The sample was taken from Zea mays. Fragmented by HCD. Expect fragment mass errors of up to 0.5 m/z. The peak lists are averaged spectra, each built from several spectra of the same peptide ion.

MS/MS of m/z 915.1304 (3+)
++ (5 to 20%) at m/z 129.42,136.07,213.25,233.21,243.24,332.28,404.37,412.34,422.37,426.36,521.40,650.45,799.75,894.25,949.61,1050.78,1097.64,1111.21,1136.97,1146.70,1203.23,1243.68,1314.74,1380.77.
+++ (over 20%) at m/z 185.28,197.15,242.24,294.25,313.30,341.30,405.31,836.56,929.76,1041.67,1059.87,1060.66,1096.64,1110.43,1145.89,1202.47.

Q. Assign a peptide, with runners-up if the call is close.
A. GALVIATPYASGFDHFFIADEVQFK
Est. probability: 99%

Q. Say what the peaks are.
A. imm. Y 136.07; b3 242.24; y2 294.25; a4 313.30; b4 341.30; y3-18 404.37; y3-17 405.31; y3 422.37; a5 426.36; y4 521.40; y5 650.45; y7 836.56; y15^2 894.25; y16^2 929.76; y8 949.61; y18-18^2 1050.78; y18^2 1059.87; y9 1096.64; y9 isotope 1097.64; y19^2 1110.43; y20^2 1145.89; y21^2 1202.47; y10 1243.68; y11 1380.77